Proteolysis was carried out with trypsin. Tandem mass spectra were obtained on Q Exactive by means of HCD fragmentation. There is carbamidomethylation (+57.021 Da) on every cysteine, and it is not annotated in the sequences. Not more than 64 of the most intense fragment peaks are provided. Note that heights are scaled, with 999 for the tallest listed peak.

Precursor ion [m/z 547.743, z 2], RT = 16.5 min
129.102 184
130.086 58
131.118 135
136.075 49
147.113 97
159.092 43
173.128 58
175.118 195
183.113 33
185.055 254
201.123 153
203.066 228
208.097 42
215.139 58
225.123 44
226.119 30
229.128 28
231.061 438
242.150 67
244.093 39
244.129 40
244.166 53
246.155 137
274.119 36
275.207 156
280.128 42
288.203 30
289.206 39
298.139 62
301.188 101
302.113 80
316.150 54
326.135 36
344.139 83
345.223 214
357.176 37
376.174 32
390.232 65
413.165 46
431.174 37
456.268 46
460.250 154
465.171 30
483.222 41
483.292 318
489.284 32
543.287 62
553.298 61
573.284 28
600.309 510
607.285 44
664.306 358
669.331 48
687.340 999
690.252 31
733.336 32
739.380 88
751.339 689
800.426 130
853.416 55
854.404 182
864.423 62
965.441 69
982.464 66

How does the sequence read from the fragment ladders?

The neutral mass calculated from the precursor m/z 547.743 and charge 2+ is 1093.471 Da.

Reading from the C-terminal end, the y series starts at water plus a proton (19.018):
y1 175.118: +156.100 = R
y2 246.155: +71.037 = A
y3 345.223: +99.068 = V
y4 460.250: +115.027 = D
y5 607.285: +147.035 = M(+15.99)
y6 664.306: +57.021 = G
y7 751.339: +87.033 = S
y8 864.423: +113.084 = L/I
Whole peptide (MH+) minus the last y ion: 230.06 = possibly D + D

Series: b; read from: N-terminus; start: a proton (1.007):
b2 231.061: +230.054 = possibly D + D
b4 431.174: +200.113 = possibly L/I + S, or T + V (order not shown)

Together the steps give [230.054 Da]LSGM(ox)DVAR, with each open stretch written as its mass. Each L may be isoleucine.

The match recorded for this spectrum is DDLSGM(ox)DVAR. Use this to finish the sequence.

Gap 230.054 -> DD (230.054)
The whole peptide comes to 1093.471 Da, against 1093.471 measured.

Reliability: firm, 99%
Ion assignments:
175.12 y1
203.07 a2
229.13 y2-NH3
231.06 b2
246.16 y2
316.15 a3
326.14 b3-H2O
345.22 y3
376.17 y7^2
413.17 b4-H2O
431.17 b4
460.25 y4
543.29 y5-CH4SO
600.31 y6-CH4SO
607.29 y5
664.31 y6
687.34 y7-CH4SO
751.34 y7
800.43 y8-CH4SO
864.42 y8